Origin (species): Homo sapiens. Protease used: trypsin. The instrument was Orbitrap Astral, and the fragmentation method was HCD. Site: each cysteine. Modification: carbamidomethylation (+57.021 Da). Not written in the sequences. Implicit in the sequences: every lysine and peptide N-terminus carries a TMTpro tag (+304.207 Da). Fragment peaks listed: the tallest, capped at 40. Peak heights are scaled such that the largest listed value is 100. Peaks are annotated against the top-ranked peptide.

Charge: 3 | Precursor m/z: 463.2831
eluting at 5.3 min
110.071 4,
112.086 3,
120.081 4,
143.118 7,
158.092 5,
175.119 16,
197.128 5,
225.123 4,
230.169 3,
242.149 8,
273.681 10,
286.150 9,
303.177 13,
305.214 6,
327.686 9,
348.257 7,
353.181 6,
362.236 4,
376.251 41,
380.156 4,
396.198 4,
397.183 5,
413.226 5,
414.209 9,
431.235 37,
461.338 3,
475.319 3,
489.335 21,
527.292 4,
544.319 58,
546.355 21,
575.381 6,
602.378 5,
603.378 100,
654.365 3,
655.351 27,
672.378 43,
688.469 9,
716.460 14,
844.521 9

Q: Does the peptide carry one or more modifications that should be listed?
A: The answer is no.

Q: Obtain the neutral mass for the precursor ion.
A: The value is 1386.827 Da, the product of (m/z − 1.00728) and 3.

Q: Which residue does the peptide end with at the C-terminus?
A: R, arginine.

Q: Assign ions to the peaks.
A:
y(1) +R 175.119
y(2) +Q 303.177
y(3) +Q 431.235
y(4) +L 544.319
y(5) +Q 672.378
b(1) +A 376.251
b(2) +L 489.335
b(3) +G 546.355
b(4) +G 603.378
b(5) +L 716.460
b(6) +Q 844.521
y(1)-NH3 158.092
y(2)-NH3 286.150
y(3)-H2O 413.226
y(3)-NH3 414.209
y(4)-NH3 527.292
y(5)-NH3 655.351
a(1) 348.257
a(2) 461.338
a(4) 575.381
a(5) 688.469
int. LQ 242.149
imm(R-NH3) 112.086
cleaved tag 305.214

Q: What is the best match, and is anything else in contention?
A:
1) ALGGLQLQQR [confident]

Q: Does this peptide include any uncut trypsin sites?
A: Count: 0.

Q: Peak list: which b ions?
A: b1, b2, b3, b4, b5 and b6.

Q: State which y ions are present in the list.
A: y1, y2, y3, y4 and y5.